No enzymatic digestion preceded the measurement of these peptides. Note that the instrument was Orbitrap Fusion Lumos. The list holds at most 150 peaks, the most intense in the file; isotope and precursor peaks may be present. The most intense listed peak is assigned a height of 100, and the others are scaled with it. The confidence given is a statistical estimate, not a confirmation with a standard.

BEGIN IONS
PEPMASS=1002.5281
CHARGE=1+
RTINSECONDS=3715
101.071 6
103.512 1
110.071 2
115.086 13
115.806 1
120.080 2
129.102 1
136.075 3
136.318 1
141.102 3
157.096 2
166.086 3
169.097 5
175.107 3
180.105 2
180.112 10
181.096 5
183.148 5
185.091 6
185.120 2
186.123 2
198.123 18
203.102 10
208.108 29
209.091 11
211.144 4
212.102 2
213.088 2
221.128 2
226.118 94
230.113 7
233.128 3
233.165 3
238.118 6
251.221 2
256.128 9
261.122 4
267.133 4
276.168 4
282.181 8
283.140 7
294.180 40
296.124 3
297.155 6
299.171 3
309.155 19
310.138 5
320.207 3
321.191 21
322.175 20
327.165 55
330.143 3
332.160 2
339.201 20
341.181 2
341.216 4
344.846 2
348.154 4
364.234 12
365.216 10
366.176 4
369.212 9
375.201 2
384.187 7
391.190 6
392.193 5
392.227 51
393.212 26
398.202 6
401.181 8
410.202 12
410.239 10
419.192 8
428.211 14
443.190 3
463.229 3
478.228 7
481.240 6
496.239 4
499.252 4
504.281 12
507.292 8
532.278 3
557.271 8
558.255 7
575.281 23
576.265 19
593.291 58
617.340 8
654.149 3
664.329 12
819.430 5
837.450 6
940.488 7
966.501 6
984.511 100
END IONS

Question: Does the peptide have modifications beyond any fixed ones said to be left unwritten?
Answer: Negative.

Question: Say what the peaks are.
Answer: 166.086 (y1 +F), 267.133 (y2 +T), 496.239 (y4 +QT), 593.291 (y5 +P), 664.329 (y6 +A), 226.118 (b2 +QP), 339.201 (b3 +I), 410.239 (b4 +A), 507.292 (b5 +P), 837.450 (b8 +QTT), 478.228 (y4-H2O), 575.281 (y5-H2O), 576.265 (y5-NH3), 392.227 (b4-H2O), 393.212 (b4-NH3), 617.340 (b6-H2O), 819.430 (b8-H2O), 101.071 (a1), 198.123 (a2), 984.511 (precursor-H2O), 141.102 (AP-CO internal), 169.097 (AP internal), 175.107 (TT-CO internal), 183.148 (PI-CO internal), 185.091 (TT-H2O internal), 203.102 (TT internal), 211.144 (PI internal), 212.102 (QT-H2O internal), 230.113 (QT internal), 282.181 (PIA internal), 297.155 (APQ internal), 309.155 (PQT-H2O internal), 327.165 (PQT internal), 398.202 (APQT internal), 428.211 (PQTT internal), 120.080 (imm F)

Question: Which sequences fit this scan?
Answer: QPIAPQTTF
Estimated probability: 99%

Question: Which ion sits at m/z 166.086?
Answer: At m/z 166.086: y1, corresponding to the last residue (F), charge 1+.

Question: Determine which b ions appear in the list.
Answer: b2, b3, b4, b5 and b8.

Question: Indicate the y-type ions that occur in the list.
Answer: y1, y2, y4, y5 and y6.